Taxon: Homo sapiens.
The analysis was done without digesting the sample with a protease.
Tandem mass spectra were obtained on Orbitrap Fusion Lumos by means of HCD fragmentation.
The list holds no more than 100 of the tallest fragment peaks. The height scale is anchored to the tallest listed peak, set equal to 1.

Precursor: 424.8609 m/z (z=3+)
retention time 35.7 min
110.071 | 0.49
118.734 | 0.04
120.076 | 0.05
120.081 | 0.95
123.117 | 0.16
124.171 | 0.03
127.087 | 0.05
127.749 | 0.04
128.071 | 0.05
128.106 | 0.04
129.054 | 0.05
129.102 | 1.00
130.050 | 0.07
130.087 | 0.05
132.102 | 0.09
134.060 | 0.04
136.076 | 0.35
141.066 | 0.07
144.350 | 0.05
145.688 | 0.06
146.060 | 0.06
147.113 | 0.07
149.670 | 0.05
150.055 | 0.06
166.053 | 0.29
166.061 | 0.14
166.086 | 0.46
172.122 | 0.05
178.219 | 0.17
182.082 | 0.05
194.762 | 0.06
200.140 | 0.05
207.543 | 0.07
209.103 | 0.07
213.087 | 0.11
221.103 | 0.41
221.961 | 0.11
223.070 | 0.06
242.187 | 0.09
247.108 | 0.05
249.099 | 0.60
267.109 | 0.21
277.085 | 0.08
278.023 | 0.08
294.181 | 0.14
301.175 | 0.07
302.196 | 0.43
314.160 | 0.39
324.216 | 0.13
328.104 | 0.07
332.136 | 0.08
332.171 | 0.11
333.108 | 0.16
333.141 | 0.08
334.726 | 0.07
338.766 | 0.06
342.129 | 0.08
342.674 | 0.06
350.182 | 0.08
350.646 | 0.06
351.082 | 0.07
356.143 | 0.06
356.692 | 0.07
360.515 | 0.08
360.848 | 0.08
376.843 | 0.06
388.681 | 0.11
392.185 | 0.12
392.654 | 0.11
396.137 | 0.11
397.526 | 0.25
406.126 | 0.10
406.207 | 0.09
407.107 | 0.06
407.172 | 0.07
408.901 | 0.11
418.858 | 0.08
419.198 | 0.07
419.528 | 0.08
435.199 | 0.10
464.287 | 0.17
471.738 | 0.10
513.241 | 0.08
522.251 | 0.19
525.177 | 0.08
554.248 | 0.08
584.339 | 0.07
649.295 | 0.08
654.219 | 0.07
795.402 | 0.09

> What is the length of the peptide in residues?
A total of 10 residues.

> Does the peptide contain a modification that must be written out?
Yes, specifically oxidation on M3.

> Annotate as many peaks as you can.
110.071 [immonium H]; 120.081 [immonium F]; 134.060 [b2(2+)]; 166.086 [y1]; 249.099 [b2-H2O]; 267.109 [b2]; 294.181 [y2]; 301.175 [y5(2+)]; 356.692 [y6-H2O(2+)]; 396.137 [b3-H2O]; 406.126 [internal M[Oxidation]EE]; 418.858 [precursor-H2O(3+)]; 464.287 [y4]; 525.177 [b4-H2O]; 554.248 [b9(2+)]; 654.219 [b5-H2O]

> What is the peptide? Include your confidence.
EHM[Oxidation]EEHGIKF (0.99)